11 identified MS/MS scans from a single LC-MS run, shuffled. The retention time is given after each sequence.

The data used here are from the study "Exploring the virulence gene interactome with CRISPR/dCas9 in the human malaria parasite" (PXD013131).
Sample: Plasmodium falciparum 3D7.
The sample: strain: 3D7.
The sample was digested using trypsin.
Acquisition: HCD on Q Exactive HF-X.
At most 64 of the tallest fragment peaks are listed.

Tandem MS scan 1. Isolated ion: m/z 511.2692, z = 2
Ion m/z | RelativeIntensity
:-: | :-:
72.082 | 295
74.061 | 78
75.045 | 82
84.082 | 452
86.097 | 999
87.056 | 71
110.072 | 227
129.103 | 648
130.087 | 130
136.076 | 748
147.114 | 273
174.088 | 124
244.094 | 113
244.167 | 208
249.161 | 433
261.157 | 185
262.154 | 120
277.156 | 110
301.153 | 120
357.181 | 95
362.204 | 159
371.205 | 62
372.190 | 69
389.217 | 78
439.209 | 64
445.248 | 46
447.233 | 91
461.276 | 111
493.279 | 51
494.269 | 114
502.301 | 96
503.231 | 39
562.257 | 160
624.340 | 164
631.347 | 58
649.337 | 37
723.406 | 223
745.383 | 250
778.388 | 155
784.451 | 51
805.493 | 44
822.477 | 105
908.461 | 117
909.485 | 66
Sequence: IYNELQNK [high, 99%]
Peak identities:
m/z 147.114: y(1)
m/z 261.157: y(2)
m/z 389.217: y(3)
m/z 502.301: y(4)
m/z 631.347: y(5)
m/z 745.383: y(6)
m/z 908.461: y(7)
m/z 277.156: b(2)
m/z 129.103: y(1)-H2O
m/z 130.087: y(1)-NH3
m/z 371.205: y(3)-H2O
m/z 372.190: y(3)-NH3
m/z 249.161: a(2)
m/z 244.094: internal-NE
m/z 357.181: internal-NEL
m/z 84.082: imm K-NH3
m/z 86.097: imm L/I
m/z 87.056: imm N
m/z 136.076: imm Y
RT (min): 28.2

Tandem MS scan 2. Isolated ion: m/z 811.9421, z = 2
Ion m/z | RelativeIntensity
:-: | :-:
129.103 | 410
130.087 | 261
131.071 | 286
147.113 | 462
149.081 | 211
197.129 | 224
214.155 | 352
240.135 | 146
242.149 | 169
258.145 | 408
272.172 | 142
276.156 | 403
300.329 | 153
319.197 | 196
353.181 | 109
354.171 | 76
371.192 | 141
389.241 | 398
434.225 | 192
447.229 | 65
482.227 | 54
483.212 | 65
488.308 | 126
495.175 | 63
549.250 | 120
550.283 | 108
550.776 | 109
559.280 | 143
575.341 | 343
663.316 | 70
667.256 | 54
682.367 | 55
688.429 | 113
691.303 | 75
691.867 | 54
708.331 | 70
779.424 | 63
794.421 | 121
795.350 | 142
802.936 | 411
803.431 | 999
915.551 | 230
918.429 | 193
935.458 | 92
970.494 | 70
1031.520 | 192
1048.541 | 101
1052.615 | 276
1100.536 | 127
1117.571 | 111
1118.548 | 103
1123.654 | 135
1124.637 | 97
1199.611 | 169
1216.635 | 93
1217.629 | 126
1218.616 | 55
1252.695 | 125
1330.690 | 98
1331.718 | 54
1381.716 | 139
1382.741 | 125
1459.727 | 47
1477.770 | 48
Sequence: QLEEAHNLISVLEK [high, 99%]
Peak identities:
m/z 147.113: y(1)
m/z 276.156: y(2)
m/z 389.241: y(3)
m/z 488.308: y(4)
m/z 575.341: y(5)
m/z 688.429: y(6)
m/z 915.551: y(8)
m/z 1052.615: y(9)
m/z 1123.654: y(10)
m/z 1252.695: y(11)
m/z 1381.716: y(12)
m/z 242.149: b(2)
m/z 371.192: b(3)
m/z 708.331: b(6)
m/z 935.458: b(8)
m/z 1048.541: b(9)
m/z 129.103: y(1)-H2O
m/z 130.087: y(1)-NH3
m/z 258.145: y(2)-H2O
m/z 682.367: y(12)-H2O²⁺
m/z 353.181: b(3)-H2O
m/z 354.171: b(3)-NH3
m/z 482.227: b(4)-H2O
m/z 483.212: b(4)-NH3
m/z 691.303: b(6)-NH3
m/z 918.429: b(8)-NH3
m/z 1031.520: b(9)-NH3
m/z 1117.571: b(10)-H2O
m/z 1118.548: b(10)-NH3
m/z 559.280: b(10)-H2O²⁺
m/z 1216.635: b(11)-H2O
m/z 1217.629: b(11)-NH3
m/z 1330.690: b(12)-NH3
m/z 1459.727: b(13)-NH3
m/z 214.155: a(2)
m/z 802.936: parent-H2O²⁺
m/z 803.431: parent-NH3²⁺
RT (min): 60.8

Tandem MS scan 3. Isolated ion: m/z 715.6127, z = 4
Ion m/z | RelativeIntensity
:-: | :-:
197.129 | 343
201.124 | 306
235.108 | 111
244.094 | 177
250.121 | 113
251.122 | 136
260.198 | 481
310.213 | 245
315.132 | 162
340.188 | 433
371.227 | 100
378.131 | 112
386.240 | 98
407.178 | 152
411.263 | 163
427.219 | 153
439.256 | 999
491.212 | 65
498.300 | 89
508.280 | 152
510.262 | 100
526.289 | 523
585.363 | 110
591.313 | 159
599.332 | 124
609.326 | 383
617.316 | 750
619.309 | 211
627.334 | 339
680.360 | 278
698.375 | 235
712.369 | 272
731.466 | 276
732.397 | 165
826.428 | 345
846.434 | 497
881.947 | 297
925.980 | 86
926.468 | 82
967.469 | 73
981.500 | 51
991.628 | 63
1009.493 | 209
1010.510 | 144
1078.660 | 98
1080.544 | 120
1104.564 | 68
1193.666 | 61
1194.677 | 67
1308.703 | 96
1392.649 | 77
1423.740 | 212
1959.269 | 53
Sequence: LKDDFLNYAQDIDDDSFIKTLEIK [high, 99%]
Peak identities:
m/z 260.198: y(2)
m/z 731.466: y(6)
m/z 991.628: y(8)
m/z 1078.660: y(9)
m/z 1193.666: y(10)
m/z 1308.703: y(11)
m/z 1423.740: y(12)
m/z 712.369: y(12)²⁺
m/z 826.428: y(14)²⁺
m/z 925.980: y(16)²⁺
m/z 619.309: b(5)
m/z 732.397: b(6)
m/z 846.434: b(7)
m/z 1009.493: b(8)
m/z 1080.544: b(9)
m/z 371.227: y(3)-H2O
m/z 585.363: y(5)-H2O
m/z 881.947: y(15)-NH3²⁺
m/z 340.188: b(3)-NH3
m/z 591.313: a(5)
m/z 981.500: a(8)
m/z 315.132: internal-AQD
m/z 378.131: internal-DDF
m/z 491.212: internal-DDFL
m/z 1194.677: y(10) M+1
RT (min): 88.1

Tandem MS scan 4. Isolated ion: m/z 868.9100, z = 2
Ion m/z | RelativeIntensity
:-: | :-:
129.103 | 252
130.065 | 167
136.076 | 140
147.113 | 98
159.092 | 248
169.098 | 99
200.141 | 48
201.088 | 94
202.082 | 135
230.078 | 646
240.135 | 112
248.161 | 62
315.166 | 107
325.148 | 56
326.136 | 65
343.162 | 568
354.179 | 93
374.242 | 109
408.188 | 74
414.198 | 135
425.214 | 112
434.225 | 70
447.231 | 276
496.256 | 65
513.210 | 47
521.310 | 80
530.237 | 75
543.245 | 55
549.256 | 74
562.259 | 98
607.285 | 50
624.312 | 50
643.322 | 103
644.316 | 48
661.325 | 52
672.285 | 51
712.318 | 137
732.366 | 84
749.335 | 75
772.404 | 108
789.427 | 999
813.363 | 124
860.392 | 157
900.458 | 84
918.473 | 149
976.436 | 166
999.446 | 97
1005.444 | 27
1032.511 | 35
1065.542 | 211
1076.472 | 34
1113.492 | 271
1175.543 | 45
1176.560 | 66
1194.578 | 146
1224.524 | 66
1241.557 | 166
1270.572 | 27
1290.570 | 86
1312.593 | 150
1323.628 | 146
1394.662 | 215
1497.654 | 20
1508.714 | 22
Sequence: NDIAEEFEPGNFNIK [high, 99%]
Peak identities:
m/z 147.113: y(1)
m/z 374.242: y(3)
m/z 521.310: y(4)
m/z 789.427: y(7)
m/z 918.473: y(8)
m/z 1065.542: y(9)
m/z 1194.578: y(10)
m/z 1323.628: y(11)
m/z 1394.662: y(12)
m/z 230.078: b(2)
m/z 343.162: b(3)
m/z 414.198: b(4)
m/z 543.245: b(5)
m/z 672.285: b(6)
m/z 129.103: y(1)-H2O
m/z 772.404: y(7)-NH3
m/z 900.458: y(8)-H2O
m/z 1176.560: y(10)-H2O
m/z 325.148: b(3)-H2O
m/z 326.136: b(3)-NH3
m/z 202.082: a(2)
m/z 315.166: a(3)
m/z 860.392: parent-NH3²⁺
m/z 201.088: internal-AE
m/z 530.237: internal-PGNFN
m/z 643.322: internal-PGNFNI
RT (min): 73.5

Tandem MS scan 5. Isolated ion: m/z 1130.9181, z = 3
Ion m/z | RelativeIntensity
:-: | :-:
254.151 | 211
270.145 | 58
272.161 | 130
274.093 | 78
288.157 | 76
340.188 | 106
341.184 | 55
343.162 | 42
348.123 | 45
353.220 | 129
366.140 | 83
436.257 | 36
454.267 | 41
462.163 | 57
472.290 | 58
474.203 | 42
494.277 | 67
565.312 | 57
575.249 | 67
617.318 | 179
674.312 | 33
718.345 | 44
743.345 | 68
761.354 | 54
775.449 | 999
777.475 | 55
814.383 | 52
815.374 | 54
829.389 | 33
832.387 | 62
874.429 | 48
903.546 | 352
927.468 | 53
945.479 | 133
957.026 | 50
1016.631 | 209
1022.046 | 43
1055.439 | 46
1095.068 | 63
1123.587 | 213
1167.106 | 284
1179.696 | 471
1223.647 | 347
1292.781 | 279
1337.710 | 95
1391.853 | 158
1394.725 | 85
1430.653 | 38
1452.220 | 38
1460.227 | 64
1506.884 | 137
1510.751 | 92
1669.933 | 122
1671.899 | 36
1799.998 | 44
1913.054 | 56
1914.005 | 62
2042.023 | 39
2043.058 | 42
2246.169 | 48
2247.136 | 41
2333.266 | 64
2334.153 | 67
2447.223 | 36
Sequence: AISVTMDNILSGFENEYDVIYLKPLAGVYR [high, 99%]
Peak identities:
m/z 494.277: y(4)
m/z 565.312: y(5)
m/z 775.449: y(7)
m/z 903.546: y(8)
m/z 1016.631: y(9)
m/z 1179.696: y(10)
m/z 1292.781: y(11)
m/z 1391.853: y(12)
m/z 1506.884: y(13)
m/z 1669.933: y(14)
m/z 1913.054: y(16)
m/z 957.026: y(16)²⁺
m/z 1095.068: y(18)²⁺
m/z 2246.169: y(19)
m/z 1123.587: y(19)²⁺
m/z 1167.106: y(20)²⁺
m/z 1223.647: y(21)²⁺
m/z 1394.725: y(24)²⁺
m/z 1460.227: y(25)²⁺
m/z 1510.751: y(26)²⁺
m/z 272.161: b(3)
m/z 718.345: b(7)
m/z 832.387: b(8)
m/z 945.479: b(9)
m/z 254.151: b(3)-H2O
m/z 353.220: b(4)-H2O
m/z 454.267: b(5)-H2O
m/z 814.383: b(8)-H2O
m/z 815.374: b(8)-NH3
m/z 927.468: b(9)-H2O
m/z 270.145: internal-SVT-H2O
m/z 288.157: internal-SVT
m/z 343.162: internal-DNI
m/z 348.123: internal-TMD
m/z 474.203: internal-MDNI
RT (min): 105.7

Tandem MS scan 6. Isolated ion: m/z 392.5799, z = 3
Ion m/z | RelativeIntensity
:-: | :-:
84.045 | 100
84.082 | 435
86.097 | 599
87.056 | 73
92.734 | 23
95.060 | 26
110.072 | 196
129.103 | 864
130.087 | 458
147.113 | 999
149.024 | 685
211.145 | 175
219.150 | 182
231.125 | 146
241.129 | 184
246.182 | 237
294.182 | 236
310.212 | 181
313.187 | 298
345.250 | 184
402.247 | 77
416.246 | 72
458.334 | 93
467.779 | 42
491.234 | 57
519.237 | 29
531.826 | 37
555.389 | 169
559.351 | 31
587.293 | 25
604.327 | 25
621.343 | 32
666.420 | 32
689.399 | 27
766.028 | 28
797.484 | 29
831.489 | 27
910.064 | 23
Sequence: LKHNQPIVVK [high, 99%]
Peak identities:
m/z 147.113: y(1)
m/z 246.182: y(2)
m/z 345.250: y(3)
m/z 458.334: y(4)
m/z 555.389: y(5)
m/z 797.484: y(7)
m/z 467.779: y(8)²⁺
m/z 531.826: y(9)²⁺
m/z 621.343: b(5)
m/z 831.489: b(7)
m/z 416.246: b(7)²⁺
m/z 129.103: y(1)-H2O
m/z 130.087: y(1)-NH3
m/z 666.420: y(6)-NH3
m/z 604.327: b(5)-NH3
m/z 211.145: internal-PI
m/z 310.212: internal-PIV
m/z 84.045: imm Q-NH3
m/z 84.082: imm K-NH3
m/z 86.097: imm L/I
m/z 87.056: imm N
m/z 110.072: imm H
RT (min): 21.1

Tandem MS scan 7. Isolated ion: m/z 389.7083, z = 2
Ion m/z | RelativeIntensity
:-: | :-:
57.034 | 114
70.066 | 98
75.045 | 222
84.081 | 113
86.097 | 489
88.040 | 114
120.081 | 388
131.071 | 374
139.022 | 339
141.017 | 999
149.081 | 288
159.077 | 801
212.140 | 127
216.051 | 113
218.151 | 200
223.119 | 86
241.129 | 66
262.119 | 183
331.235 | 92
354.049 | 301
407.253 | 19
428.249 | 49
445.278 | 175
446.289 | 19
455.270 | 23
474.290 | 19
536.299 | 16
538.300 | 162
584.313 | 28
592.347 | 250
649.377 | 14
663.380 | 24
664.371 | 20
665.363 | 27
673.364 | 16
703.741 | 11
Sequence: DAFNLAK [high, 99%]
Peak identities:
m/z 218.151: y(2)
m/z 331.235: y(3)
m/z 445.278: y(4)
m/z 592.347: y(5)
m/z 663.380: y(6)
m/z 428.249: y(4)-NH3
m/z 88.040: a(1)
m/z 159.077: a(2)
m/z 262.119: internal-FN
m/z 84.081: imm K-NH3
m/z 86.097: imm L/I
m/z 120.081: imm F
RT (min): 41.0

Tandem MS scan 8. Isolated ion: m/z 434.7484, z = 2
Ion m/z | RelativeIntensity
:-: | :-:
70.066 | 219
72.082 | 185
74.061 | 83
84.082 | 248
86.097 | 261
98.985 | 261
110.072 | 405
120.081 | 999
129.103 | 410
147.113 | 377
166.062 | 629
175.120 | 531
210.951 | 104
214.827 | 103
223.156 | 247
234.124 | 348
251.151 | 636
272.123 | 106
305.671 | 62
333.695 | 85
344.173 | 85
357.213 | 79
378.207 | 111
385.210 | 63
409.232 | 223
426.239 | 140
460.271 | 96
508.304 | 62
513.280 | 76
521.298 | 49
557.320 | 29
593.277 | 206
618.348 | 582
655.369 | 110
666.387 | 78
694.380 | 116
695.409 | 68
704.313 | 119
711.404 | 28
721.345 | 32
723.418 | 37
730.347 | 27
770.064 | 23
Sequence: GRFVPHR [high, 98%]
Peak identities:
m/z 175.120: y(1)
m/z 409.232: y(3)
m/z 508.304: y(4)
m/z 655.369: y(5)
m/z 460.271: b(4)
m/z 557.320: b(5)
m/z 694.380: b(6)
m/z 344.173: b(3)-NH3
m/z 666.387: a(6)
m/z 426.239: parent-NH3²⁺
m/z 70.066: imm P
m/z 72.082: imm V
m/z 110.072: imm H
m/z 120.081: imm F
RT (min): 18.7

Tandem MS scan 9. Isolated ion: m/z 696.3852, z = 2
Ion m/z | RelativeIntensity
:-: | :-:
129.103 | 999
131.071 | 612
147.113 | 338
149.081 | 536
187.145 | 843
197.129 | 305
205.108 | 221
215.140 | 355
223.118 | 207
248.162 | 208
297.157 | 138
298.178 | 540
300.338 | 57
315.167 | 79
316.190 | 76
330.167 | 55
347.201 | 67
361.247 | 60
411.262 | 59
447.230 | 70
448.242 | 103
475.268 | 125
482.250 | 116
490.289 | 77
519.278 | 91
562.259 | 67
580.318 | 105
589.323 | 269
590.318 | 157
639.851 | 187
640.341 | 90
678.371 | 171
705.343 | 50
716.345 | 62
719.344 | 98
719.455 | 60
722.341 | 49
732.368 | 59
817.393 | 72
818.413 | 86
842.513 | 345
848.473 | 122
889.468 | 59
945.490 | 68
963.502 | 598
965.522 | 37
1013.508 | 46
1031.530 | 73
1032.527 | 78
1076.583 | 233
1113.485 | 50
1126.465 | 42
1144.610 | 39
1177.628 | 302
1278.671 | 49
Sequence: LTTIDETKELTK [high, 99%]
Peak identities:
m/z 147.113: y(1)
m/z 248.162: y(2)
m/z 361.247: y(3)
m/z 490.289: y(4)
m/z 848.473: y(7)
m/z 963.502: y(8)
m/z 482.250: y(8)²⁺
m/z 1076.583: y(9)
m/z 1177.628: y(10)
m/z 589.323: y(10)²⁺
m/z 1278.671: y(11)
m/z 639.851: y(11)²⁺
m/z 215.140: b(2)
m/z 316.190: b(3)
m/z 1031.530: b(9)
m/z 1144.610: b(10)
m/z 129.103: y(1)-H2O
m/z 945.490: y(8)-H2O
m/z 580.318: y(10)-H2O²⁺
m/z 197.129: b(2)-H2O
m/z 298.178: b(3)-H2O
m/z 411.262: b(4)-H2O
m/z 1013.508: b(9)-H2O
m/z 187.145: a(2)
m/z 330.167: internal-TID
m/z 1032.527: b(9) M+1
RT (min): 37.1

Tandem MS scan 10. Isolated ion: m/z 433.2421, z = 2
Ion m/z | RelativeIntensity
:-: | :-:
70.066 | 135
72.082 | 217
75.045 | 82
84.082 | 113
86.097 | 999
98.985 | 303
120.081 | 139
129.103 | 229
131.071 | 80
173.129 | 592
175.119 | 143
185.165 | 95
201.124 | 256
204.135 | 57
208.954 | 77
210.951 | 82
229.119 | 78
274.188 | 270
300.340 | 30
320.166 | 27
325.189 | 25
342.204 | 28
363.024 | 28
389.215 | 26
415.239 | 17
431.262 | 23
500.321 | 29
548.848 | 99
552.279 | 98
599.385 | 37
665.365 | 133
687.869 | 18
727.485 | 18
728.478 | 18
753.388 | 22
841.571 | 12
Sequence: SIIYDVR [high, 99%]
Peak identities:
m/z 175.119: y(1)
m/z 274.188: y(2)
m/z 389.215: y(3)
m/z 552.279: y(4)
m/z 665.365: y(5)
m/z 201.124: b(2)
m/z 173.129: a(2)
m/z 72.082: imm V
m/z 86.097: imm L/I
RT (min): 42.1

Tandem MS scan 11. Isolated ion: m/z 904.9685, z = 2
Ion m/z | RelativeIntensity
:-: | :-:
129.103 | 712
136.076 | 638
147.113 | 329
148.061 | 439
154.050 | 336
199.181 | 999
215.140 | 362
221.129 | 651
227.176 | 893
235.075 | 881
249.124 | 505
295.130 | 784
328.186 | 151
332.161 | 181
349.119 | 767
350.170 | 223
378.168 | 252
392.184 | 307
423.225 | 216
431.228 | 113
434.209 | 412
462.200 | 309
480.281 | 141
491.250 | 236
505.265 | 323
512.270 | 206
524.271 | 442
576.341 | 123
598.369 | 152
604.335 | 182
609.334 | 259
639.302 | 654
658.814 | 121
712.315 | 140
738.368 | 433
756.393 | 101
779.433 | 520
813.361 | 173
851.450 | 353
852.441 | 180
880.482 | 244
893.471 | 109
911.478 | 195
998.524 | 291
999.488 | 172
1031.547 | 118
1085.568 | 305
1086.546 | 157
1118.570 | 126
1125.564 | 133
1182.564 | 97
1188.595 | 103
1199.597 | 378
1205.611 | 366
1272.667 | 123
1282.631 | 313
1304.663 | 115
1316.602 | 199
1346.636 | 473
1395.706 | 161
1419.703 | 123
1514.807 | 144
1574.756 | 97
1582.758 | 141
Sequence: ILYDVSSKPPATIEFE [high, 99%]
Peak identities:
m/z 148.061: y(1)
m/z 295.130: y(2)
m/z 1031.547: y(9)
m/z 1118.570: y(10)
m/z 1205.611: y(11)
m/z 1304.663: y(12)
m/z 1419.703: y(13)
m/z 1582.758: y(14)
m/z 227.176: b(2)
m/z 505.265: b(4)
m/z 604.335: b(5)
m/z 1272.667: b(12)
m/z 1514.807: b(14)
m/z 1188.595: y(11)-NH3
m/z 199.181: a(2)
m/z 576.341: a(5)
m/z 378.168: internal-YDV
m/z 392.184: internal-LYD
m/z 480.281: internal-PPATI
m/z 491.250: internal-LYDV
m/z 512.270: internal-PATIE
m/z 136.076: imm Y
Likely also present: SM[Oxidation]NIM[Oxidation]NSFLVDTFEK, 2+, precursor 904.42. Ions: y(1) 147.113, b(2) 235.075, b(3) 349.119, y(3) 423.225, b(4) 462.200, y(4) 524.271, y(5) 639.302, y(6) 738.368, y(7) 851.450, y(8) 998.524, y(10) 1199.597, y(11) 1346.636
RT (min): 72.8